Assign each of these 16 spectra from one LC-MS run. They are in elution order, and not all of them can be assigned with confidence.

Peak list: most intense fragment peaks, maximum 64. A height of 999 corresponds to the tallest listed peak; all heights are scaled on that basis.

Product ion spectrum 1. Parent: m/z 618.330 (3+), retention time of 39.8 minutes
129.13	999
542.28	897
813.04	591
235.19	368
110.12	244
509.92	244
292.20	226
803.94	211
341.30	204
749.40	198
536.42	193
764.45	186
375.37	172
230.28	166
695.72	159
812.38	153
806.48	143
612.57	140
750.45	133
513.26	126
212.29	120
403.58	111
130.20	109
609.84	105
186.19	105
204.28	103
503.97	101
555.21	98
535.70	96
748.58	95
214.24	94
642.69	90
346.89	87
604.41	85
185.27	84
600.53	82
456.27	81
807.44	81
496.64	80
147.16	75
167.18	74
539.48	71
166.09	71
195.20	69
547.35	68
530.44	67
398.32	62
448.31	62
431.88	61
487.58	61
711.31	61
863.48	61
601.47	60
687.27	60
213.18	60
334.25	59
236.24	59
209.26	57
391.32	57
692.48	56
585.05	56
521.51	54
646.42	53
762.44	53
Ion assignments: y1 147.16, y2 204.28, y3 341.30, y4 456.27, y5 555.21, y6 749.40, y6^2 375.37, y7 806.48, y10^2 539.48, y13^2 695.72, y14^3 509.92, y15^2 812.38, y15^3 542.28, b2 230.28, y1-H2O 129.13, y2-H2O 186.19, b2-H2O 212.29, precursor-H2O^3 612.57, imm. H 110.12, y7 iso1 807.44
Best hit: TKPHVNVGTIGH(+57.02)VDHGK (unlikely) / TKPHVNVGTIGHVDH(+57.02)GK (unlikely) / TKPH(+57.02)VNVGTIGHVDHGK (unlikely) / TKPHVNVGTIGHVD(+57.02)HGK (unlikely)

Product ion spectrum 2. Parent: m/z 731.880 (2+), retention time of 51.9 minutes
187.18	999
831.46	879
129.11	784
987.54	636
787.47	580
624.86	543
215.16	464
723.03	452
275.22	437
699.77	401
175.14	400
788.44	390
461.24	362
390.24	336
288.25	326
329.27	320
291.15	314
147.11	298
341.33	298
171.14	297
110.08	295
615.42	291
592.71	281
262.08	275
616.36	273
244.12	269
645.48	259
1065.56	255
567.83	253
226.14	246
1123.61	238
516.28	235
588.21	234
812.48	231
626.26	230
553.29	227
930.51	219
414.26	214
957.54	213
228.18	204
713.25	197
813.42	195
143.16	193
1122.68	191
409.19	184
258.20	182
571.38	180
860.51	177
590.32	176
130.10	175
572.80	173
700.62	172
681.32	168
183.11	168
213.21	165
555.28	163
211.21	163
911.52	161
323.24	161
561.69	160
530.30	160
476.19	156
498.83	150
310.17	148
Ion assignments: y1 147.11, y2 275.22, y3 390.24, y4 461.24, y6 645.48, y8 831.46, y9 930.51, y10 987.54, y11^2 567.83, y12^2 624.86, y13^2 681.32, b2 215.16, b3 329.27, b4 476.19, y1-H2O 129.11, y2-NH3 258.20, b5-NH3 516.28, a2 187.18, precursor-H2O^2 723.03
Best hit: TLNM(+15.99)GVGEAIADKK (confident)

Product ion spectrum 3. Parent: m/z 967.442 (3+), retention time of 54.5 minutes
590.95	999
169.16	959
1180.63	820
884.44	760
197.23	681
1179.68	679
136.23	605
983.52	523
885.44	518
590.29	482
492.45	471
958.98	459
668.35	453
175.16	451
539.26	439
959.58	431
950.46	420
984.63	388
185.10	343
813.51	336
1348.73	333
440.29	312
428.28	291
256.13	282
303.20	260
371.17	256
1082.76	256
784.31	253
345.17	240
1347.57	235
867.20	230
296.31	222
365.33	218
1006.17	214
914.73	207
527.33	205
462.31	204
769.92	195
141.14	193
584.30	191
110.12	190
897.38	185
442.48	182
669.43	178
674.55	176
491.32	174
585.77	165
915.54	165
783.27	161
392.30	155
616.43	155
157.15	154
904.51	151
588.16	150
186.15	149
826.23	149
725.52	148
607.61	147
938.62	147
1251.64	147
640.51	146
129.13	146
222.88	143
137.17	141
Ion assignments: y1 175.16, y2 303.20, y3 440.29, y4 539.26, y5 668.35, y6 783.27, y6^2 392.30, y7 884.44, y8 983.52, y8^2 492.45, y10 1179.68, y10^2 590.29, y12^2 674.55, b2 157.15, b9 813.51, b21^2 959.58, b7-H2O 584.30, b10-NH3 897.38, b21-H2O^2 950.46, a2 129.13, b6-H2O or y14-H2O^3 527.33, b18^2 or y15-H2O^2 826.23, imm. H 110.12, imm. Y 136.23, y5 iso1 669.43, y7 iso1 885.44, y8 iso1 984.63
Best hit: VGN(+0.98)GDTGPNTGGM(+15.99)GAYSPAPVVTDEVHQR (unlikely)

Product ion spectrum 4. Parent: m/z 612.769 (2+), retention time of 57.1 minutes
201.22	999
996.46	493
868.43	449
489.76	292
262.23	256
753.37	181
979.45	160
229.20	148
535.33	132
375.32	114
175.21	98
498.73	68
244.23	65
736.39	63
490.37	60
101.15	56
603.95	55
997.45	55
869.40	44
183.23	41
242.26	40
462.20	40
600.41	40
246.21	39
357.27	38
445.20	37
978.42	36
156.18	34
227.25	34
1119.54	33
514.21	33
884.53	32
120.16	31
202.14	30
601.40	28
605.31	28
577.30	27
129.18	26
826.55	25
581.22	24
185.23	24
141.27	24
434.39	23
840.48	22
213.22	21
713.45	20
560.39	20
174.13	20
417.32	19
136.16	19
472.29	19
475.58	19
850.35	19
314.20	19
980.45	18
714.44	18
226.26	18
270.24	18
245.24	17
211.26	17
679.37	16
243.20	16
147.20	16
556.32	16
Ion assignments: y1 175.21, y2 262.23, y3 375.32, y4 535.33, y5 753.37, y6 868.43, y7 996.46, y7^2 498.73, b2 229.20, b4 472.29, y2-H2O 244.23, y5-NH3 736.39, y7-H2O 978.42, y7-NH3 979.45, y7-H2O^2 489.76, a2 201.22, precursor-H2O^2 603.95, y6 iso1 869.40, y7-NH3 iso1 980.45, y7 iso1 997.45
Best hit: DIQDW(+31.99)C(+57.02)ISR (probable)

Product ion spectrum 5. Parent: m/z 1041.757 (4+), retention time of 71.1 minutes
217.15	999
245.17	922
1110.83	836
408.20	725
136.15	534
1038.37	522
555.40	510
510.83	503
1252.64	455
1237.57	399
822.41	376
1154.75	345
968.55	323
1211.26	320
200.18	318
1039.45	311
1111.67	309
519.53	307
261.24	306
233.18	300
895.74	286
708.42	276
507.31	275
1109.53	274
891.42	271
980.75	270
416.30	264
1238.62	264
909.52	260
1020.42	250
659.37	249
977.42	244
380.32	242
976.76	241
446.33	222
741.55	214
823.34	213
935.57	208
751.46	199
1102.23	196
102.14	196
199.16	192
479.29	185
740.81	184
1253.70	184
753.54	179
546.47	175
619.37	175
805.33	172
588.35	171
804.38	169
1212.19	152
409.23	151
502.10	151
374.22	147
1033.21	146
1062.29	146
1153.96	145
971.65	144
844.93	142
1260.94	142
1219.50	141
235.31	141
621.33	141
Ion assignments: y3 416.30, y6 753.54, y8 968.55, y11 1252.64, y15^2 844.93, y16^2 895.74, y18^2 980.75, y19^2 1062.29, y19^3 708.42, y20^2 1110.83, y20^3 740.81, y22^2 1211.26, y23^2 1260.94, y26^3 976.76, b2 261.24, b4^2 217.15, b8 751.46, b9 822.41, b10 909.52, b11 1038.37, b12 1109.53, b12^2 555.40, b13 1237.57, b9-H2O 804.38, b10-H2O 891.42, b11-H2O 1020.42, b13-H2O 1219.50, a2 233.18, imm. Y 136.15, b9 iso1 823.34, b11 iso1 1039.45, y11 iso1 1253.70
Best hit: YPTAGSSSASEAQPFYVNSPYGITLAHN(+0.98)GNLTNAHELRK (likely) / PYTAGSSSASEAQPFYVNSPYGITLAHN(+0.98)GNLTNAHELRK (unlikely) / YPTAGSSSASEAQPFYVNSPYGITLAHNGN(+0.98)LTNAHELRK (unlikely)

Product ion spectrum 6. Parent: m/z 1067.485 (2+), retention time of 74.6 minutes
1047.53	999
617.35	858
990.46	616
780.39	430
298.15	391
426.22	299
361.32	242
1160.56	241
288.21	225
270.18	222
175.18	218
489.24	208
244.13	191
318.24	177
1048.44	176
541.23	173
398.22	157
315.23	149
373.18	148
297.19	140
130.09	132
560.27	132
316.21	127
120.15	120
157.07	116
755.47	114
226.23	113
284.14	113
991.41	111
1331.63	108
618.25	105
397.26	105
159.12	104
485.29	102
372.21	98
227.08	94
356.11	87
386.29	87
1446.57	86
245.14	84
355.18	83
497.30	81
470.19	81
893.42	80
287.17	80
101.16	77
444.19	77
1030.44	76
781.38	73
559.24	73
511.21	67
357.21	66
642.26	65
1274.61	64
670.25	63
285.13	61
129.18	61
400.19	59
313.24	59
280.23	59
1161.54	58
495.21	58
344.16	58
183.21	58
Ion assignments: y1 175.18, y2 361.32, y3 489.24, y4 560.27, y5 617.35, y6 780.39, y7 893.42, y8 990.46, y9 1047.53, y10 1160.56, y11 1274.61, y12 1331.63, y13 1446.57, b3 444.19, b4 559.24, y1-H2O 157.07, y2-NH3 344.16, y9-NH3 1030.44, b2-H2O 298.15, b3-H2O 426.22, b4-H2O 541.23, b5-H2O 670.25, a2 288.21, imm. W 159.12, y5 iso1 618.25, y6 iso1 781.38, y8 iso1 991.41, y9 iso1 1048.44, y10 iso1 1161.54
Best hit: EWQDEN(+0.98)GNLGPLYGAQWR (probable)

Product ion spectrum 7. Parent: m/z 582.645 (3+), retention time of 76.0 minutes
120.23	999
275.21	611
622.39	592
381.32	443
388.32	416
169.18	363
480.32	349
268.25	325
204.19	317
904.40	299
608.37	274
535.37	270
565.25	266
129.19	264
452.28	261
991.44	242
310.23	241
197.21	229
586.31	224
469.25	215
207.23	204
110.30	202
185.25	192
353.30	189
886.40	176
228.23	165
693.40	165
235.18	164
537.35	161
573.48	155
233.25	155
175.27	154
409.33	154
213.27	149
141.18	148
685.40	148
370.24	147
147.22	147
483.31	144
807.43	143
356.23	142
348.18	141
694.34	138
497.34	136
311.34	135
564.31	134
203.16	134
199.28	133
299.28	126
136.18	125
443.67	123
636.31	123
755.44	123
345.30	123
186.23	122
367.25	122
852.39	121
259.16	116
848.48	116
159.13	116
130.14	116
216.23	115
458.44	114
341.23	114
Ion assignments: y1 147.22, y2 204.19, y3 275.21, y4 388.32, y5 535.37, y6 622.39, y7 693.40, y9 807.43, y10 904.40, y11 991.44, b2 169.18, b3 268.25, b4 381.32, b5 480.32, b6 608.37, b7 755.44, y1-H2O 129.19, y4-H2O 370.24, a2 141.18, a4 353.30, imm. F 120.23
Best hit: APVIVQFSN(-17.03)GGASFIAGK (likely)

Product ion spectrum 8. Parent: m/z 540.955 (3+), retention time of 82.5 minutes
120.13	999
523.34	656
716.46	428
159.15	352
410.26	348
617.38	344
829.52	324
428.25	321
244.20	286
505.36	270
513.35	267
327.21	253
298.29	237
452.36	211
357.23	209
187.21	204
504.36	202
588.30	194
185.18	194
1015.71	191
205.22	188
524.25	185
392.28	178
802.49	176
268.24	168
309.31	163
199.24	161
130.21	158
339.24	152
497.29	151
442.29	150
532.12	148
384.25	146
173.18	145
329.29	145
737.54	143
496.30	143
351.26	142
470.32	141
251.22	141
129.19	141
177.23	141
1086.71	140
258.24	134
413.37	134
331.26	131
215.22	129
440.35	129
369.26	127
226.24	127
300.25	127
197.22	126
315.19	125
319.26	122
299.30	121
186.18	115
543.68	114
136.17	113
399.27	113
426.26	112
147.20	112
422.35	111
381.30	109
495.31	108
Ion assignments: y1 147.20, y3 319.26, y4 504.36, y5 617.38, y5^2 309.31, y6 716.46, y7 829.52, y8 1015.71, y9 1086.71, y13^2 737.54, b2 205.22, y1-H2O 129.19, y2-H2O 244.20, b6-H2O 588.30, a2 177.23, imm. F 120.13, imm. W 159.15
Best hit: FGSGWAWLVLK(+57.02)GDK (likely)

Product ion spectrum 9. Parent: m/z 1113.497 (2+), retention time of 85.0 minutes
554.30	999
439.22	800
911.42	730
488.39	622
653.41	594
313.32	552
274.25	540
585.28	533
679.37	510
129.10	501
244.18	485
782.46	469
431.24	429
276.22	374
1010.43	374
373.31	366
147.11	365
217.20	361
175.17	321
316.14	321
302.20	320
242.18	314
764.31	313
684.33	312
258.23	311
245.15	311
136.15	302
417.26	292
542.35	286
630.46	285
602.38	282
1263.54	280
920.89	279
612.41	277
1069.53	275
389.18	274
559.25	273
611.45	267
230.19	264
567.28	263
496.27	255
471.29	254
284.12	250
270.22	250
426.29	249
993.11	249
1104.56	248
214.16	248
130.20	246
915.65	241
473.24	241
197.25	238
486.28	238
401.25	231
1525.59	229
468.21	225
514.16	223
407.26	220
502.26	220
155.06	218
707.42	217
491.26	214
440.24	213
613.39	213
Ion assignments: y1 147.11, y2 276.22, y3 439.22, y4 554.30, y5 653.41, y6 782.46, y7 911.42, y8 1010.43, y11 1263.54, y13 1525.59, y16^2 920.89, b2 214.16, b6 630.46, y1-H2O 129.10, b2-NH3 197.25, b6-H2O 612.41, b7-NH3 684.33, a6 602.38, precursor-H2O^2 1104.56, imm. Y 136.15, y3 iso1 440.24
Best hit: VNDGPFADFN(-17.03)GVVEEVDYEK (likely)

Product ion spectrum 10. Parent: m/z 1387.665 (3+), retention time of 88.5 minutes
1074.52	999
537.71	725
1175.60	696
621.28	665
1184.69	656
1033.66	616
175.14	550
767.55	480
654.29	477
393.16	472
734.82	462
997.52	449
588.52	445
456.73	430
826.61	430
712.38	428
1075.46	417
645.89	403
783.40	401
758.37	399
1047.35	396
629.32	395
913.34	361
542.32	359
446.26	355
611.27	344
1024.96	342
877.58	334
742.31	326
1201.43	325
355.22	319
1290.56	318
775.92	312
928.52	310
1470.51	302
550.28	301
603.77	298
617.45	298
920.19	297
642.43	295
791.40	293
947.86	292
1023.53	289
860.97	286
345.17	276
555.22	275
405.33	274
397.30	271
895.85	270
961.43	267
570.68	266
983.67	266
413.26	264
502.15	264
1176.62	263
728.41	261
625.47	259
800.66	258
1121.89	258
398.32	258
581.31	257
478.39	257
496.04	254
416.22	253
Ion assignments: y1 175.14, y3 393.16, y6 712.38, y7 783.40, y10 1074.52, y11 1175.60, y11^2 588.52, y12 1290.56, y12^2 645.89, y14^2 775.92, y15^2 826.61, y20^3 728.41, y26^3 961.43, y27^2 1470.51, b8 629.32, b9 742.31, b21^2 1047.35, a5 416.22, b7-NH3 or b12^2 555.22, b8-H2O or b13^2 611.27, y10 iso1 1075.46, y11 iso1 1176.62
Best hit: VASGEAGGITQHIGAYHVETDNGMITFLDTPGHAAFTSMR with an M+1 precursor (probable)

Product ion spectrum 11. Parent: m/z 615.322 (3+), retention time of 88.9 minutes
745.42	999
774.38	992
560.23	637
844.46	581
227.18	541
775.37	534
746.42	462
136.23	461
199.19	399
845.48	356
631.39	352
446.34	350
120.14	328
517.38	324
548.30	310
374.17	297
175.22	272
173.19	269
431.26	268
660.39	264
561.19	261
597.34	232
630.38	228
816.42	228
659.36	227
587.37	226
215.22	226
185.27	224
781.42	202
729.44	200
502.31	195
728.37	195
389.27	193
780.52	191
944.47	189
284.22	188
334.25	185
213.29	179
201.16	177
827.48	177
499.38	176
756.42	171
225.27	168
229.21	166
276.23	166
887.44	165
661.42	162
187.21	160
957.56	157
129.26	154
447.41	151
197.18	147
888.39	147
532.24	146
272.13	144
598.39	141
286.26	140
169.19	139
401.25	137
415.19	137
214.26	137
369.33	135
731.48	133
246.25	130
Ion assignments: y1 175.22, y2 276.23, y3 389.27, y4 446.34, y5 517.38, y6 631.39, y7 745.42, y8 844.46, y9 957.56, b2 227.18, b3 374.17, b4 431.26, b5 560.23, b6 659.36, b7 774.38, b8 887.44, y5-H2O 499.38, b7-H2O 756.42, a2 199.19, a5 532.24, b14^2 or y7-NH3 728.37, imm. F 120.14, b5 iso1 561.19, y7 iso1 746.42, b7 iso1 775.37, y8 iso1 845.48
Best hit: (+26.02)-AEFGEVDILVNNAGITR (probable)

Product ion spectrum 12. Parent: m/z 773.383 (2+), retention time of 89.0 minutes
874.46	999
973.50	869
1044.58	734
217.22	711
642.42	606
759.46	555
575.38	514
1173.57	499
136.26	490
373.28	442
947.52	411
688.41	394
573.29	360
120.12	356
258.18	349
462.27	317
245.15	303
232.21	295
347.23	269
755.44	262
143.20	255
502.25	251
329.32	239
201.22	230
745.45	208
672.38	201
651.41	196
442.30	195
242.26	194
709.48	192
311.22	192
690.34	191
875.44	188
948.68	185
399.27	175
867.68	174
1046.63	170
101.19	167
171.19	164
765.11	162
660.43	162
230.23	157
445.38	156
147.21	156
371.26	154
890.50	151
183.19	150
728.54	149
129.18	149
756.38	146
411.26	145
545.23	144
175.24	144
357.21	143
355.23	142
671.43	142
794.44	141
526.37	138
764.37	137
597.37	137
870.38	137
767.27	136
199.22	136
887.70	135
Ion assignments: y1 175.24, y2 232.21, y3 347.23, y4 462.27, y5 575.38, y6 688.41, y7 759.46, y8 874.46, y9 973.50, y10 1044.58, y11 1173.57, y12^2 651.41, b2 245.15, b3 373.28, b4 502.25, b5 573.29, b6 672.38, y6-NH3 671.43, b3-H2O 355.23, a2 217.22, a5 545.23, precursor-H2O^2 764.37, y8 iso1 875.44
Best hit: MLQEAVDALLDN(+0.98)GR (confident)

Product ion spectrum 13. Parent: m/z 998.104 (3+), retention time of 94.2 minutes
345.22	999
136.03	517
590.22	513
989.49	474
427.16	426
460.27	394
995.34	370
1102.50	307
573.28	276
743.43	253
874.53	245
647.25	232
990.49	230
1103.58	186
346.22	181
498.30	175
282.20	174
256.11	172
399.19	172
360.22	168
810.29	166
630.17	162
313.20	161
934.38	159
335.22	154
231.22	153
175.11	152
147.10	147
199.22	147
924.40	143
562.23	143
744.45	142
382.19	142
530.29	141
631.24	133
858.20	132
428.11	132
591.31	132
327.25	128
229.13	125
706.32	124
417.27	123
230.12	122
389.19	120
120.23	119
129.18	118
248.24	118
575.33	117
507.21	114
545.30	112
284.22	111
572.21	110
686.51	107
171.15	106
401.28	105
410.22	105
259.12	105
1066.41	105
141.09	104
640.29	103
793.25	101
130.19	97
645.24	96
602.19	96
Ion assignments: y1 147.10, y2 248.24, y3 345.22, y4 460.27, y5 573.28, y6 686.51, y7 743.43, y8 874.53, y9 989.49, y10 1102.50, b2 141.09, b3 256.11, b4 313.20, b5 427.16, b6 590.22, b7 647.25, b8 810.29, b9 924.40, b10 995.34, b11 1066.41, y3-H2O 327.25, b6-H2O 572.21, b7-NH3 630.17, b8-NH3 793.25, a5 399.19, a6 562.23, imm. Y 136.03, b5 iso1 428.11, b6 iso1 591.31, y7 iso1 744.45, y9 iso1 990.49, y10 iso1 1103.58
Best hit: (+26.02)-GGDGNYGYNAATEEYGNMIDMGILDPTK (probable)

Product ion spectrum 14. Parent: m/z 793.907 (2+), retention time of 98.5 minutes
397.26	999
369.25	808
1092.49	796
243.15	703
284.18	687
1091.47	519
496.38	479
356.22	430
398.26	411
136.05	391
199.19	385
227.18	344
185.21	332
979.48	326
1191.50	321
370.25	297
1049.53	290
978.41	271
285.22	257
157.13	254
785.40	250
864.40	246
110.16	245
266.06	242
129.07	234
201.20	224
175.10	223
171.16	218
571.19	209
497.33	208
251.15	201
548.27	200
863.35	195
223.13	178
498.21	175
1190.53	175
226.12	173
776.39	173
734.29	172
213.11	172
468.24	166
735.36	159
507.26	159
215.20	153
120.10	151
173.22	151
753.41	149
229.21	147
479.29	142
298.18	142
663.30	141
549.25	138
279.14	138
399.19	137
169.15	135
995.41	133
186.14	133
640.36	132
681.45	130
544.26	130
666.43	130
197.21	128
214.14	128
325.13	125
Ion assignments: y1 175.10, y4 548.27, y5 663.30, y6 734.29, y7 863.35, y8 978.41, y9 1091.47, y10 1190.53, b2 227.18, b3 284.18, b4 397.26, b5 496.38, y1-H2O 157.13, b3-H2O 266.06, a2 199.19, a4 369.25, a5 468.24, b5 iso1 497.33
Best hit: (+26.02)-LSGLVLDEADEMLR (probable)

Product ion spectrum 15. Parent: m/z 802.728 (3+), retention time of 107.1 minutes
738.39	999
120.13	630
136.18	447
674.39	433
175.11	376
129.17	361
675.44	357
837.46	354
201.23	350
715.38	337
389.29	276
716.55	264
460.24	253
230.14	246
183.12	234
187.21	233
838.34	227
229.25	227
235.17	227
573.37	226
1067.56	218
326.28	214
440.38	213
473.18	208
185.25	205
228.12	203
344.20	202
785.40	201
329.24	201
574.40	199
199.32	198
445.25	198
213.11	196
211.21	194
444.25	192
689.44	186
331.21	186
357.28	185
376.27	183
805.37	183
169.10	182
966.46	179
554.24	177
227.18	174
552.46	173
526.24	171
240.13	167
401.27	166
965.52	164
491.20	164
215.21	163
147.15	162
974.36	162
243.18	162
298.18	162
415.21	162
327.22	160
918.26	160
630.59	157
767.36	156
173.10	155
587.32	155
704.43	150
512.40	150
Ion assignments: y1 175.11, y3 401.27, y3^2 201.23, y5 587.32, y7 715.38, y9 974.36, b3 329.24, b4 444.25, b6 704.43, b7 805.37, b10^2 552.46, b15-H2O^2 837.46, a1 129.17, imm. F 120.13
Best hit: RGDDFITLNAEQ(+0.98)AMQGAADILR (unlikely) / RGDDFITLN(+0.98)AEQAMQGAADILR (unlikely)

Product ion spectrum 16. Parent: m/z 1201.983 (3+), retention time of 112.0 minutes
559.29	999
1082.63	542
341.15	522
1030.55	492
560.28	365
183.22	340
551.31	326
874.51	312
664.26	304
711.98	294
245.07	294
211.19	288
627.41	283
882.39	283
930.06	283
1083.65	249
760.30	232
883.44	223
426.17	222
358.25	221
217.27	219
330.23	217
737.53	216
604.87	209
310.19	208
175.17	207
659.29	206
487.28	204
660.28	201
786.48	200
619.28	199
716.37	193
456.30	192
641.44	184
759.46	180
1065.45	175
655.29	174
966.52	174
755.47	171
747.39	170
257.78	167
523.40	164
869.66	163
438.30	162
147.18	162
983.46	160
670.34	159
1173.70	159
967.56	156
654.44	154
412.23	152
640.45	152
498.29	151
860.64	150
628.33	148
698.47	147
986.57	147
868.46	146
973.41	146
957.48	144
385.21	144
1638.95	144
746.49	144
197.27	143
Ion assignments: y1 147.18, y5 559.29, y7 759.46, y8 874.51, y9 973.41, y9^2 487.28, y10 1030.55, y18^2 930.06, y31^2 1638.95, b4 456.30, b8 869.66, b9 983.46, b10 1082.63, b13^2 711.98, b2-H2O 197.27, b3-H2O 310.19, b4-H2O 438.30, b9-NH3 966.52, y19^2 or b18-H2O^2 986.57, y5 iso1 560.28, b10 iso1 1083.65
Best hit: ITLQN(+0.98)GKLNVPENPIIPFIEGDGIGVDVTPAMLK (possible) / ITLQNGKLN(+0.98)VPENPIIPFIEGDGIGVDVTPAMLK (possible)

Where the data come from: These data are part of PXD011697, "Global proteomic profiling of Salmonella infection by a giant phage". Sampled organism(s): Salmonella phage SPN3US. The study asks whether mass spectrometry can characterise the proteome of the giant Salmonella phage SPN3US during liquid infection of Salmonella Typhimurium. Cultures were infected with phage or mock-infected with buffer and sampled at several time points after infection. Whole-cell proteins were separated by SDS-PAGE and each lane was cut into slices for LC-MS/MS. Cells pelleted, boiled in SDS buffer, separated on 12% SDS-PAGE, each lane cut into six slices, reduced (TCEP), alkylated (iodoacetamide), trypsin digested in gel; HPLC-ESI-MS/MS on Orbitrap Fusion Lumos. Sample details: material: cells; medium: M9CA medium with glucose. The sample was digested using trypsin. Measurements were performed with Orbitrap Fusion Lumos as the instrument. The fragment scans are low resolution (about ±0.5 m/z).